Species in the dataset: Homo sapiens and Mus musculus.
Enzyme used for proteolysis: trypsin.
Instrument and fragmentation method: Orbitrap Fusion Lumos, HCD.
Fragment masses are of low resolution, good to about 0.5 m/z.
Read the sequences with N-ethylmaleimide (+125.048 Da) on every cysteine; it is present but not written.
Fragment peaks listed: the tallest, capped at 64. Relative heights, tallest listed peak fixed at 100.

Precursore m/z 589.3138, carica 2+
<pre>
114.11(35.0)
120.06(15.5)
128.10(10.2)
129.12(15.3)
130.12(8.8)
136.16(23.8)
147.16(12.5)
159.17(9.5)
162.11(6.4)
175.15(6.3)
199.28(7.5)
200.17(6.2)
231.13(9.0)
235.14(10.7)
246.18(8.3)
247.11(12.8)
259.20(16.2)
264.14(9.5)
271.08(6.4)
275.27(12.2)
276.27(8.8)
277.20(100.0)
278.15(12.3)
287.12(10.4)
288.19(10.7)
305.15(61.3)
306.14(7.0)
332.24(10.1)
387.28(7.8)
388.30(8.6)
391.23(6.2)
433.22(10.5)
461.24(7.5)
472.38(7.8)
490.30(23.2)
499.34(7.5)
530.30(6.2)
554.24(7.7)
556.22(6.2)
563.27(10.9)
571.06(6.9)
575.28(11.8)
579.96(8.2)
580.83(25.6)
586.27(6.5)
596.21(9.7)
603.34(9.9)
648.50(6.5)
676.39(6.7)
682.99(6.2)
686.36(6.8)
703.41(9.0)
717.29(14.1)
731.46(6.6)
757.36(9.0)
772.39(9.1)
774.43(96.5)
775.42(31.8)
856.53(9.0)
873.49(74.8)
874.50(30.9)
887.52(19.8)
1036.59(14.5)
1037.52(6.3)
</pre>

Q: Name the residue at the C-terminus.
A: K (lysine).

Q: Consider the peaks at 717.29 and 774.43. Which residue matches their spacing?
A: The match is glycine (G): gap 57.14, residue mass 57.02.

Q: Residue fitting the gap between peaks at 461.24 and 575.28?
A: The residue matching the gap of 114.04 is asparagine (N), residue mass 114.04.

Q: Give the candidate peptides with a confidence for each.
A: (+42.01)-VYVGNLGTGAGK, good

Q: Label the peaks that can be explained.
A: a(1) (114.11); y(1)-H2O (129.12); immonium Y (136.16); y(1) (147.16); y(3) (275.27); a(2) (277.20); b(2)-H2O (287.12); b(2) (305.15); y(4) (332.24); y(5) (433.22); b(4) (461.24); y(6)-H2O (472.38); y(6) (490.30); b(5) (575.28); y(7)-NH3 (586.27); y(7) (603.34); y(8) (717.29); y(9)-NH3 (757.36); y(9) (774.43); y(9) M+1 (775.42); y(10) (873.49); y(10) M+1 (874.50); y(11) (1036.59); y(11) M+1 (1037.52)

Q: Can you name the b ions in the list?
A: b2, b4 and b5.

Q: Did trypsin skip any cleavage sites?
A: No.

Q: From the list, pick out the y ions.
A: y1, y3, y4, y5, y6, y7, y8, y9, y10 and y11.

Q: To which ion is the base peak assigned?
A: The signal at m/z 277.20 corresponds to a(2), namely the first 2 residues (VY), charge 1+, minus CO.